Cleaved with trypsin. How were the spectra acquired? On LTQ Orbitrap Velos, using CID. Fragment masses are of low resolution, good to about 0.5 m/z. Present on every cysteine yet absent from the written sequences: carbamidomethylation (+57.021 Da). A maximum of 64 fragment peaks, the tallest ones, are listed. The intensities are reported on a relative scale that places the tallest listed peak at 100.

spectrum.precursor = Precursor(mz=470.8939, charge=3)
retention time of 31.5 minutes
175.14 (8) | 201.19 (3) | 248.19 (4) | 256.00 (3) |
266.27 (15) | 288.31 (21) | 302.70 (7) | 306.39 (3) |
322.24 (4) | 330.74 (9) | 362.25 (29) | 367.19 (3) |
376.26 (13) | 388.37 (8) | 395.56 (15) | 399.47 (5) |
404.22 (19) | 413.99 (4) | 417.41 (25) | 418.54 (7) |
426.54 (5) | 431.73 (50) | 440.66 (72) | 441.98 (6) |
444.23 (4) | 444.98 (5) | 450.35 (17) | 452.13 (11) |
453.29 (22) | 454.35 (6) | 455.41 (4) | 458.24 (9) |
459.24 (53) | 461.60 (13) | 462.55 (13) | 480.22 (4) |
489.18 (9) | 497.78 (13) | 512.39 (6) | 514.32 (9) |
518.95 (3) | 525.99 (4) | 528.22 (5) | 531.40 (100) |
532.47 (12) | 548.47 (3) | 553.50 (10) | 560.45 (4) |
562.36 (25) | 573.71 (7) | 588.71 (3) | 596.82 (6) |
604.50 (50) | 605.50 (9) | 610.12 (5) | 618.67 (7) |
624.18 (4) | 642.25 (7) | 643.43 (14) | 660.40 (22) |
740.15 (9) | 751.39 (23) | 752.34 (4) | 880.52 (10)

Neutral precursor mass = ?
Take the m/z, subtract 1.00728, multiply what remains by 3, and you get 1409.660 Da.

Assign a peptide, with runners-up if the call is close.
- KQMTDFENELR [99%]

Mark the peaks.
175.14 -> y1, 266.27 -> y4(2+), 288.31 -> y2, 302.70 -> b5(2+), 330.74 -> y5(2+), 376.26 -> b6(2+), 388.37 -> b3, 404.22 -> y6(2+), 417.41 -> y3, 418.54 -> y3 M+1, 431.73 -> b7-H2O(2+), 440.66 -> b7(2+), 497.78 -> b8(2+), 512.39 -> y8(2+), 514.32 -> y4-NH3, 531.40 -> y4, 532.47 -> y4 M+1, 553.50 -> b9-H2O(2+), 562.36 -> b9(2+), 604.50 -> b5, 605.50 -> b5 M+1, 643.43 -> y5-NH3, 660.40 -> y5, 751.39 -> b6, 752.34 -> b6 M+1, 880.52 -> b7